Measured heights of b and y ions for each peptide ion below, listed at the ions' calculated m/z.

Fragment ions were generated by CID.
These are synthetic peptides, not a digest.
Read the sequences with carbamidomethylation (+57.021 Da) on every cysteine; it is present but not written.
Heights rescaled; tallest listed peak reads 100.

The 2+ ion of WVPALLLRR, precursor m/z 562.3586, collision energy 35
175.119 8 y1
279.198 1 y4^2
286.155 5 b2
331.220 1 y2
335.740 2 y5^2
371.258 1 y6^2
383.208 1 b3
419.785 100 y7^2
444.304 3 y3
454.245 1 b4
469.319 6 y8^2
475.303 1 b8^2
557.388 1 y4
567.329 1 b5
670.472 3 y5
680.413 1 b6
741.509 2 y6
793.497 1 b7
838.562 29 y7
937.631 1 y8
949.598 17 b8

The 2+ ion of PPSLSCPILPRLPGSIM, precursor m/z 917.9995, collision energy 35
263.142 1 y2
282.145 2 b3
350.174 2 y3
395.229 9 b4
407.196 1 y4
482.261 8 b5
492.289 1 y9^2
504.249 8 y5
597.357 2 y11^2
609.837 5 b11^2
617.333 4 y6
642.292 11 b6
666.379 3 b12^2
677.373 2 y12^2
714.905 3 b13^2
739.344 3 b7
743.416 4 b14^2
773.434 6 y7
777.431 4 y14^2
786.932 6 b15^2
843.474 28 b16^2
852.428 32 b8
869.473 13 y16^2
870.487 100 y8
965.512 29 b9
983.571 24 y9
1062.565 3 b10
1096.655 4 y10
1193.708 75 y11
1218.666 7 b11
1331.750 14 b12
1353.738 19 y12
1428.803 1 b13
1440.770 18 y13
1485.825 1 b14
1553.854 3 y14
1572.857 1 b15
1640.886 5 y15
1737.939 2 y16

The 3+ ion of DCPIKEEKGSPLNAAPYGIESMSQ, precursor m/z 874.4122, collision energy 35
276.065 3 b2
365.149 1 y3
372.173 3 b6^2
373.118 2 b3
452.181 4 y4
486.202 3 b4
529.253 1 b9^2
572.769 4 b10^2
581.224 9 y5
614.297 6 b5
621.295 2 b11^2
677.837 5 b12^2
694.308 3 y6
734.859 6 b13^2
743.339 10 b6
751.329 14 y7
770.377 20 b14^2
805.896 100 b15^2
854.422 18 b16^2
914.392 2 y8
935.954 11 b17^2
939.949 4 y18^2
964.465 9 b18^2
1000.477 2 b8
1004.470 4 y19^2
1011.445 58 y9
1021.007 43 b19^2
1057.498 4 b9
1068.518 8 y20^2
1082.482 13 y10
1085.528 35 b20^2
1129.044 23 b21^2
1144.530 6 b10
1153.519 5 y11
1173.586 19 y22^2
1194.564 76 b22^2
1238.080 49 b23^2
1241.583 2 b11
1253.601 1 y23^2
1267.562 6 y12
1354.667 4 b12
1380.646 1 y13
1477.699 3 y14
1564.731 1 y15
1610.784 1 b15
1621.753 1 y16
1870.900 1 b17

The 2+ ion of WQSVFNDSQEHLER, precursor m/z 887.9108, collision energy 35
304.162 7 y2
315.145 17 b2
402.177 8 b3
417.246 16 y3
501.246 2 b4
507.236 1 y8^2
554.305 34 y4
564.257 2 y9^2
648.314 3 b5
683.347 19 y5
687.326 8 y11^2
730.842 100 y12^2
762.357 3 b6
794.871 11 y13^2
800.855 6 b13^2
811.406 18 y6
877.384 12 b7
898.438 62 y7
964.416 1 b8
1013.465 33 y8
1092.474 3 b9
1127.508 58 y9
1221.517 6 b10
1274.576 95 y10
1358.576 14 b11
1373.644 21 y11
1460.676 70 y12
1471.660 13 b12
1588.735 1 y13
1600.703 13 b13

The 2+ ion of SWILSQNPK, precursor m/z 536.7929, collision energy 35
244.166 6 y2
274.119 86 b2
287.153 1 y5^2
343.695 1 y6^2
358.208 12 y3
387.203 54 b3
400.237 4 y7^2
486.267 16 y4
493.277 2 y8^2
500.287 31 b4
573.299 67 y5
587.319 8 b5
686.383 95 y6
715.377 6 b6
799.467 100 y7
829.420 6 b7
926.473 1 b8

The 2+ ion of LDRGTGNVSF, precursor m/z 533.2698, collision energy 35
166.086 12 y1
229.118 1 b2
253.118 49 y2
272.148 1 b5^2
352.187 3 y3
357.680 1 b7^2
385.219 10 b3
407.214 8 b8^2
419.214 7 y8^2
442.241 39 b4
450.730 50 b9^2
466.230 3 y4
523.251 3 y5
543.289 5 b5
600.310 3 b6
624.299 1 y6
681.320 2 y7
714.353 12 b7
813.421 100 b8
837.421 4 y8
900.453 22 b9
952.448 1 y9

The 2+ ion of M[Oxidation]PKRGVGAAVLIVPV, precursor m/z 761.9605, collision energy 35
215.139 1 y2
245.095 1 b2
314.207 1 y3
373.190 1 b3
407.224 1 b8^2
427.292 1 y4
442.742 1 b9^2
492.276 2 b10^2
529.292 1 b4
548.818 6 b11^2
575.869 1 y12^2
586.313 1 b5
605.360 16 b12^2
639.916 2 y13^2
654.895 100 b13^2
685.381 1 b6
688.443 1 y14^2
703.421 3 b14^2
710.481 1 y7
742.403 1 b7
781.518 1 y8
813.440 1 b8
838.540 1 y9
884.477 1 b9
937.608 1 y10
983.545 3 b10
994.630 1 y11
1096.630 2 b11
1150.731 1 y12
1209.714 4 b12
1278.826 1 y13
1308.782 10 b13
1375.878 1 y14
1405.835 1 b14

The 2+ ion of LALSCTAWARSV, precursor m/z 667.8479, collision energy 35
205.118 2 y2
298.213 5 b3
345.190 2 y6^2
361.219 19 y3
385.245 10 b4
432.257 48 y4
475.729 8 y8^2
519.245 7 y9^2
545.275 17 b5
565.792 31 b10^2
575.787 100 y10^2
609.308 34 b11^2
611.306 16 y11^2
618.336 53 y5
646.323 20 b6
689.373 25 y6
717.360 12 b7
790.421 42 y7
903.439 16 b8
950.451 43 y8
974.476 13 b9
1037.483 37 y9
1130.578 5 b10
1150.567 11 y10
1217.609 1 b11
1221.604 1 y11

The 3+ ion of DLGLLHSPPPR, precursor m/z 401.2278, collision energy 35
175.119 1 y1
185.116 1 y3^2
229.118 20 b2
233.642 1 y4^2
272.172 1 y2
277.158 1 y5^2
286.140 5 b3
325.187 1 b6^2
345.688 4 y6^2
368.703 1 b7^2
369.224 2 y3
399.224 1 b4
402.230 1 y7^2
417.229 1 b8^2
458.772 4 y8^2
465.756 1 b9^2
466.277 4 y4
487.283 100 y9^2
512.308 1 b5
514.282 1 b10^2
543.825 1 y10^2
553.309 4 y5
649.367 1 b6
690.368 1 y6
736.399 1 b7
803.452 1 y7

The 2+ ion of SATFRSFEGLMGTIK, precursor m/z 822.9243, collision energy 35
260.124 5 b3
260.197 5 y2
360.210 2 y7^2
361.245 4 y3
399.201 3 b7^2
407.193 3 b4
418.266 9 y4
424.731 1 y8^2
492.233 4 b9^2
498.265 5 y9^2
541.781 3 y10^2
549.307 13 y5
563.294 14 b5
614.295 7 b11^2
642.806 5 b12^2
650.326 14 b6
662.391 8 y6
693.330 28 b13^2
693.366 28 y12^2
719.412 29 y7
743.890 18 y13^2
749.872 100 b14^2
779.408 33 y14^2
797.394 8 b7
848.455 8 y8
926.437 36 b8
983.458 12 b9
995.523 7 y9
1082.555 10 y10
1096.542 40 b10
1227.583 24 b11
1238.656 2 y11
1284.604 10 b12
1385.652 18 b13
1385.725 18 y12
1486.772 1 y13
1498.736 20 b14

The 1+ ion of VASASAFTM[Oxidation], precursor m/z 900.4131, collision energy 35
258.145 1 b3
267.101 14 y2
329.182 6 b4
414.169 74 y3
416.214 4 b5
485.206 42 y4
487.251 32 b6
572.238 58 y5
634.320 100 b7
643.276 36 y6
730.308 89 y7
735.367 63 b8
801.345 6 y8

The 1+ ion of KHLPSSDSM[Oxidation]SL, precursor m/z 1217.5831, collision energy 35
379.245 1 b3
476.298 1 b4
563.330 2 b5
650.362 4 b6
655.260 1 y6
742.292 1 y7
765.389 34 b7
839.345 100 y8
852.421 2 b8
952.429 59 y9
999.456 9 b9
1086.488 9 b10
1089.488 77 y10

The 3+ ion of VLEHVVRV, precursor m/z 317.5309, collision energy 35
118.086 1 y1
137.597 1 y2^2
187.132 1 y3^2
213.160 14 b2
236.666 4 y4^2
240.134 3 b4^2
274.187 2 y2
289.668 1 b5^2
305.195 10 y5^2
339.203 1 b6^2
342.202 1 b3
369.716 98 y6^2
373.256 5 y3
417.253 1 b7^2
426.259 100 y7^2
472.324 4 y4
479.261 3 b4
578.330 1 b5
609.383 1 y5
738.426 1 y6

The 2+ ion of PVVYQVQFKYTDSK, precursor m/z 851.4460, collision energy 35
234.145 1 y2
296.197 22 b3
349.172 7 y3
444.727 14 y7^2
450.219 15 y4
459.260 13 b4
545.308 2 b9^2
558.290 2 y9^2
587.319 27 b5
613.283 46 y5
626.840 2 b10^2
677.364 6 b11^2
686.387 33 b6
703.851 39 y11^2
734.877 9 b12^2
741.378 31 y6
753.385 100 y12^2
778.393 6 b13^2
802.920 12 y13^2
814.446 19 b7
888.446 46 y7
961.514 19 b8
1016.505 50 y8
1089.609 13 b9
1115.573 69 y9
1243.632 37 y10
1252.672 16 b10
1353.720 10 b11
1406.695 50 y11
1468.747 53 b12
1505.763 13 y12
1555.779 3 b13
1604.832 1 y13